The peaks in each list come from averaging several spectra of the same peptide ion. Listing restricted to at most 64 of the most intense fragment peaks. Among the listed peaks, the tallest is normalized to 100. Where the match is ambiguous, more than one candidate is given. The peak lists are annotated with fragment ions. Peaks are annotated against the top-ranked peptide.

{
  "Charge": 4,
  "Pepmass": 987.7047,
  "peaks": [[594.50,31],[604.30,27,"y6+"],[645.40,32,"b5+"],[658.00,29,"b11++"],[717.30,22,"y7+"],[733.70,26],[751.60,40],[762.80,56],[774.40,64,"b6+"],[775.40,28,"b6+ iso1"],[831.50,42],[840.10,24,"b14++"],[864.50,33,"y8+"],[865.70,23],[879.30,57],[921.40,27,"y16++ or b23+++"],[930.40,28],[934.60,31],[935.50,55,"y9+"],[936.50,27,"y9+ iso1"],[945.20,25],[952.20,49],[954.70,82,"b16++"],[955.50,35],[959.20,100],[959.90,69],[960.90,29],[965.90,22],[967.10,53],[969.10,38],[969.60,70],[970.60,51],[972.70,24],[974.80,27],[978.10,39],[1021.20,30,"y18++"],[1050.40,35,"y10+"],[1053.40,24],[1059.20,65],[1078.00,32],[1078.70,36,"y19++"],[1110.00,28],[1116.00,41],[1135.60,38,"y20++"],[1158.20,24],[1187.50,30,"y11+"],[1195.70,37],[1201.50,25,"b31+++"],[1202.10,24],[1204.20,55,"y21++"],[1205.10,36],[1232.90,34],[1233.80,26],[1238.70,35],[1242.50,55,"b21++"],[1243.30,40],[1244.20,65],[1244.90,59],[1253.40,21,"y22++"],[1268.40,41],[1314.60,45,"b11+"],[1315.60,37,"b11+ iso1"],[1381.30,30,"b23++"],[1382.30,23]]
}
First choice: DRVHHEPQLSDKVHNDAQNFDYDHDAFLGAEEAK [secure]
Elemental formula: C170H247N51O59
Theoretical neutral mass: 3946.7895 Da
Share of listed intensity explained: 36%
Backbone bonds with an ion: 16 of 33
Protein match: Calumenin (Calu, O35783)
Location: 26-59

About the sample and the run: Sample from Rattus norvegicus. Ions fragmented via CID. Fragment masses are of low resolution, good to about 0.5 m/z.